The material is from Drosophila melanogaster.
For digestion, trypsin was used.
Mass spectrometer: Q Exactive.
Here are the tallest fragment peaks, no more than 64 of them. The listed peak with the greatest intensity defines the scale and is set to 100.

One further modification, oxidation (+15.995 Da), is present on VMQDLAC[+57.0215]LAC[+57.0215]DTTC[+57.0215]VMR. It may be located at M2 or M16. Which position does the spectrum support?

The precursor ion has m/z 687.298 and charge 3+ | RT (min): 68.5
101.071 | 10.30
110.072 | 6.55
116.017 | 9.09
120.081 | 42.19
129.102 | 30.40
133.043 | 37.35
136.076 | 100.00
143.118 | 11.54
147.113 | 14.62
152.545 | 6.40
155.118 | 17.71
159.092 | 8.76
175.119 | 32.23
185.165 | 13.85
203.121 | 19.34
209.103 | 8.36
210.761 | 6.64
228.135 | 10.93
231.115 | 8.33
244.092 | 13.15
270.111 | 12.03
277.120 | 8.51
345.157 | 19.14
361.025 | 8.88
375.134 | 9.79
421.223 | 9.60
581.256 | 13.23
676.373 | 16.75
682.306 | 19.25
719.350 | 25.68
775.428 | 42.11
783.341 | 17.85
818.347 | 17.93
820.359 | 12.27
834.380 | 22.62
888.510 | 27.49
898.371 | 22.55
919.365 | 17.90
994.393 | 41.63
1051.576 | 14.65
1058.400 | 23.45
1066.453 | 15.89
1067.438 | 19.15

Modification site M16, peptide VMQDLAC[+57.0215]LAC[+57.0215]DTTC[+57.0215]VM[+15.9949]R. M16 fits y5 at 682.306, b7 at 818.347 and y8 at 1058.400; the alternative, M2, fails to.

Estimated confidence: 0.99
Peaks accounted for: Q immonium 101.071 | C(cam) immonium 133.043 | y1 175.119 | a2 203.121 | b2 231.115 | internal LAC[+57.0215] 345.157 | internal MQD 375.134 | y3 421.223 | y4 581.256 | y5 682.306 | y6-CH4SO 719.350 | y6 783.341 | b7 818.347 | y7 898.371 | y8 1058.400